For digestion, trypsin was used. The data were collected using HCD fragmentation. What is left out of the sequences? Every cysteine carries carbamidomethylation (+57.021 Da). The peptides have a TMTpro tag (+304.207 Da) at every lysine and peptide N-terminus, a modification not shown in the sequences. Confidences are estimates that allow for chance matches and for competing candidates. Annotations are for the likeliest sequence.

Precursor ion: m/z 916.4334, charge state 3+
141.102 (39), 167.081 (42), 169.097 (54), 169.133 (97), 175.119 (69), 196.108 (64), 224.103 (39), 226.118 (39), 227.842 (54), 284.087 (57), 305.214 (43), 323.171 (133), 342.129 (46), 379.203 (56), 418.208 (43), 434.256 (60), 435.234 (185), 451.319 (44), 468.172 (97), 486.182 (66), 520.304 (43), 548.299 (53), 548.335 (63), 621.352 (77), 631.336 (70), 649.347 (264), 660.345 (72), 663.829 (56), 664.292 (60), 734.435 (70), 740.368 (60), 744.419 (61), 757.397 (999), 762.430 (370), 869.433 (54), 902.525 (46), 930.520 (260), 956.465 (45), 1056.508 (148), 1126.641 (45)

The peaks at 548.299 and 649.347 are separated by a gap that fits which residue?
The step is 101.048; threonine (T) has residue mass 101.048 and matches it.

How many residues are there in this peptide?
It contains 23 residues.

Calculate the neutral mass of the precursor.
Mass (neutral) 2746.278 Da, computed as (m/z − 1.00728) × 3.

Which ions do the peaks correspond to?
175.119 y1 +R, 435.234 y3 +PY, 660.345 y5 +PQ, 757.397 y6 +P, 379.203 y6++, 1056.508 y9 +PSD, 434.256 b1 +E, 548.299 b3 +GG, 649.347 b4 +T, 762.430 b5 +L, 930.520 b7 +PA, 1126.641 b9 +PV, 418.208 y3-NH3, 740.368 y6-NH3, 631.336 b4-H2O, 744.419 b5-H2O, 520.304 a3, 621.352 a4, 734.435 a5, 902.525 a7, 141.102 internal-PA-CO, 169.097 internal-PA, 226.118 internal-PQ, 323.171 internal-PPQ, 342.129 internal-PED, 305.214 cleaved tag

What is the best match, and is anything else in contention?
EGGTLPAPVGS(ph)PEDPSDPPQPYR [near certain]

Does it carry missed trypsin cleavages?
No, none.